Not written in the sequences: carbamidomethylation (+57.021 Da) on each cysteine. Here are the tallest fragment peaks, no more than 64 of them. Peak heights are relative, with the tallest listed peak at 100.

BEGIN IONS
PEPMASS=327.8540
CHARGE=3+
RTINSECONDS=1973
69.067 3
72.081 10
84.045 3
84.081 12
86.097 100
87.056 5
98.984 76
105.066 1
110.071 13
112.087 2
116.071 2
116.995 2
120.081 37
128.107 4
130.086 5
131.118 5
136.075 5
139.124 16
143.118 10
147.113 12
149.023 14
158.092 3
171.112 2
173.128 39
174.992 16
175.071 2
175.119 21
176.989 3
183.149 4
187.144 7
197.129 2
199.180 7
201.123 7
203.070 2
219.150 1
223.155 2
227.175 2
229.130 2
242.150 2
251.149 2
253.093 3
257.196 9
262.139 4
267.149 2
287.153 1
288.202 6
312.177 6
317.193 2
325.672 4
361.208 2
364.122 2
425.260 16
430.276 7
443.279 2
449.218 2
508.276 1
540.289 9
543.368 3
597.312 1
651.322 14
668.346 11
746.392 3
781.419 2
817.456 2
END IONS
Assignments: 175.119 y1, 288.202 y2, 425.260 y3, 540.289 y4, 668.346 y5, 201.123 b2, 158.092 y1-NH3, 651.322 y5-NH3, 325.672 y5-H2O++, 173.128 a2, 199.180 internal II-CO, 223.155 internal HI-CO, 227.175 internal II, 242.150 internal IQ, 251.149 internal HI, 253.093 internal DH, 84.045 immonium Q-NH3, 86.097 immonium L/I, 110.071 immonium H, 112.087 immonium R-NH3
Peptide matches: {"SIIQDHIR": 0.99}
Mods: none
Calculated monoisotopic mass: 980.5403 Da
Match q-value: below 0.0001
Order not fixed by the main ion series: S1-I2

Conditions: Organism of origin: Schistosoma mansoni. The sample: material: male posterior third (back end); time: adult, 45 days after mouse infection; sex: male. The proteins had been digested by trypsin.